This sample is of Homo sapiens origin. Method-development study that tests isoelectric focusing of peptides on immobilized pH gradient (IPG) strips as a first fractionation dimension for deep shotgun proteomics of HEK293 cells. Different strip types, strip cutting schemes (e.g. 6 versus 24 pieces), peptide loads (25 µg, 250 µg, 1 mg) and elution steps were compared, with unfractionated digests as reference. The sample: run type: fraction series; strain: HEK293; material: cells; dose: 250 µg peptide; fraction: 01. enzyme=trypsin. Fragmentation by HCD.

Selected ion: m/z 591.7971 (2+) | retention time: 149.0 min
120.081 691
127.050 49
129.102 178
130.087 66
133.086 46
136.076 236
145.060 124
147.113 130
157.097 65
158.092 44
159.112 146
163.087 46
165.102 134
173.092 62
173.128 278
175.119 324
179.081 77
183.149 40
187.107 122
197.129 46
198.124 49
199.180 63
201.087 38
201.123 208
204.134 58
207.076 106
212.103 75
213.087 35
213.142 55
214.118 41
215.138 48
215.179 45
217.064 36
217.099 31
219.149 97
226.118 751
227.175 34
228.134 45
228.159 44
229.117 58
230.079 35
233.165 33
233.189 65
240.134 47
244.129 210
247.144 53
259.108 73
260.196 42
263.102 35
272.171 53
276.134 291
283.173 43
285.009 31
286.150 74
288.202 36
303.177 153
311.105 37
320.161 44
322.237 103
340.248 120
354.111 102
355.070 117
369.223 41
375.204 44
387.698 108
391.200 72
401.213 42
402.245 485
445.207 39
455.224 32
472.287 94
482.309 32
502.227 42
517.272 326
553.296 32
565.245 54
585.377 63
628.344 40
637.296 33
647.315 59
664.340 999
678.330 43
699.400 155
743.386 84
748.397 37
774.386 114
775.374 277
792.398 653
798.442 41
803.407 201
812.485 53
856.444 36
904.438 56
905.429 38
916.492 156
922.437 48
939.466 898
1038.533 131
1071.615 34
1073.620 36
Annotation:
- y_1 +R, 175.119
- y_2 +Q, 303.177
- y_3 +V, 402.245
- y_4 +D, 517.272
- y_5 +F, 664.340
- y_6 +Q, 792.398
- y_7 +F, 939.466
- y_8 +V, 1038.533
- b_1 +[+43.0058]-T, 145.060
- b_2 +V, 244.129
- b_3 +F, 391.200
- y_1-NH3, 158.092
- y_2-NH3, 286.150
- y_5-NH3, 647.315
- y_6-H2O, 774.386
- y_6-NH3, 775.374
- y_6-H2O 2+, 387.698
- y_7-NH3, 922.437
- b_2-H2O, 226.118
- b_4-NH3, 502.227
- internal VF-CO, 219.149
- internal VQ, 228.134
- internal VF, 247.144
- internal FD, 263.102
- internal FQ, 276.134
- internal VFQ, 375.204
- imm(F), 120.081
What it could be:
#1 [+43.0058]-TVFQFDVQR | 99%
Molecular formula: C53H79N15O16
Bonds covered: 8 of 8
Protein match: Nardilysin (NRDC, O43847)
Residues: 272-280
Precursor neutral mass: 1181.580 Da